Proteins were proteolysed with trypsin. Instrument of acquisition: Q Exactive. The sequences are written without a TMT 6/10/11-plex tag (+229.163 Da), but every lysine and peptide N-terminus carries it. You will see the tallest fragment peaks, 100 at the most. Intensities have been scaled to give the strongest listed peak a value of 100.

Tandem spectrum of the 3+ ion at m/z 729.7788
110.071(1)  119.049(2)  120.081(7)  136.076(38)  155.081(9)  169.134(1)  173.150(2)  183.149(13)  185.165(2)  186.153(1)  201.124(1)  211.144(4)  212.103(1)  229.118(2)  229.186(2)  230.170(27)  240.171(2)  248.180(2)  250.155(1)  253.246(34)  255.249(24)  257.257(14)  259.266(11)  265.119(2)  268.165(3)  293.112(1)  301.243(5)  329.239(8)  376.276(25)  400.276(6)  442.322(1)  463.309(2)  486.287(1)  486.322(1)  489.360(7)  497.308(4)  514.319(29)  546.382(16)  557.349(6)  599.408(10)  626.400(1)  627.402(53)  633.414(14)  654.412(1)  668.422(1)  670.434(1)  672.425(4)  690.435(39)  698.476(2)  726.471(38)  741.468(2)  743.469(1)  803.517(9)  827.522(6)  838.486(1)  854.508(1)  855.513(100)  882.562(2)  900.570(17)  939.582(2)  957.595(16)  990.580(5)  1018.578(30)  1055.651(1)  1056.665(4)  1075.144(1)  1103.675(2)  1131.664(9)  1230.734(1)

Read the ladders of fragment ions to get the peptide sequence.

The neutral mass is 2186.315 Da for the 3+ precursor at m/z 729.7788.

From the C-terminus, the y series, with water plus one proton (19.018) as its origin:
y1 376.276: +357.258 = K(+229.16)
y2 489.360: +113.084 = L/I
y3 546.382: +57.022 = G
y4 633.414: +87.032 = S
y5 690.435: +57.021 = G
y6 803.517: +113.082 = L/I
y7 900.570: +97.053 = P
y8 957.595: +57.025 = G
y9 1056.665: +99.070 = V
From the final y ion to the whole peptide (MH+): 1130.66 = a gap of unknown composition

The b ladder begins at 1.007 (a proton) and is read from the N-terminus:
b1 329.239: +328.232 = V with the terminal +229.16
b2 400.276: +71.037 = A
b3 514.319: +114.043 = N
b4 627.402: +113.083 = L/I
b5 726.471: +99.069 = V
b6 855.513: +129.042 = E
b7 1018.578: +163.065 = Y
b8 1131.664: +113.086 = L/I
b9 1230.734: +99.070 = V

This spectrum was matched to VANLVEYLVGPLGSGLK, which has a computed mass of 2186.308 Da. Caveat: nothing in these steps tells L from I.

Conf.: 99%
Fragment ions:
136.076,Y immonium
155.081,int(GP)
183.149,int(PL-CO)
201.124,int(VE-CO)
211.144,int(PL)
229.118,int(VE)
230.170,intact tag
265.119,int(EY-CO)
268.165,int(GPL)
293.112,int(EY)
301.243,a_1
329.239,b_1
376.276,y_1
400.276,b_2
486.322,a_3
489.360,y_2
514.319,b_3
546.382,y_3
599.408,a_4
627.402,b_4
633.414,y_4
672.425,y_5-H2O
690.435,y_5
698.476,a_5
726.471,b_5
803.517,y_6
827.522,a_6
838.486,b_6-NH3
855.513,b_6
882.562,y_7-H2O
900.570,y_7
939.582,y_8-H2O
957.595,y_8
990.580,a_7
1018.578,b_7
1056.665,y_9
1131.664,b_8
1230.734,b_9